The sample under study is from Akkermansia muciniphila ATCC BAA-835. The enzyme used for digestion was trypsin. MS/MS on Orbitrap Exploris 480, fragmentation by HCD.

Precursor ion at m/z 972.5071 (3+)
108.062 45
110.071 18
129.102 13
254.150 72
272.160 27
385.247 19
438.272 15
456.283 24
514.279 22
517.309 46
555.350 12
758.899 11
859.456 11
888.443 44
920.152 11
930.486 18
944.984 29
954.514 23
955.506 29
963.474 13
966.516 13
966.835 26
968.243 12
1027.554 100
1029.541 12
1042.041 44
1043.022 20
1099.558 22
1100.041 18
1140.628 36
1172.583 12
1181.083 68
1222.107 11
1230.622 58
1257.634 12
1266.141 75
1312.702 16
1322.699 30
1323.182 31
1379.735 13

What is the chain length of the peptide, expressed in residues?
It contains 27 residues.

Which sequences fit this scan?
GTLLAVYDIRYNHSGDLPANIDVGVSR
Probability: 0.99

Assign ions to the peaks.
1027.554: y(10); 1266.141: y(23)^2+; 254.150: b(3)-H2O; 1181.083: y(21)^2+; 1230.622: y(22)^2+; 517.309: y(5); 1042.041: y(19)^2+; 888.443: b(16)^2+; 1140.628: y(11); 944.984: b(17)^2+; 272.160: b(3); 966.835: p-NH3^3+; 456.283: b(5); 1099.558: y(20)^2+; 514.279: y(10)^2+; 385.247: b(4); 110.071: immonium H; 1312.702: y(13); 438.272: b(5)-H2O; 1379.735: b(12); 966.516: p-H2O^3+; 555.350: b(6); 1257.634: y(23)-NH3^2+; 1172.583: y(21)-NH3^2+; 1222.107: y(22)-NH3^2+; 758.899: b(13)^2+; 859.456: y(8)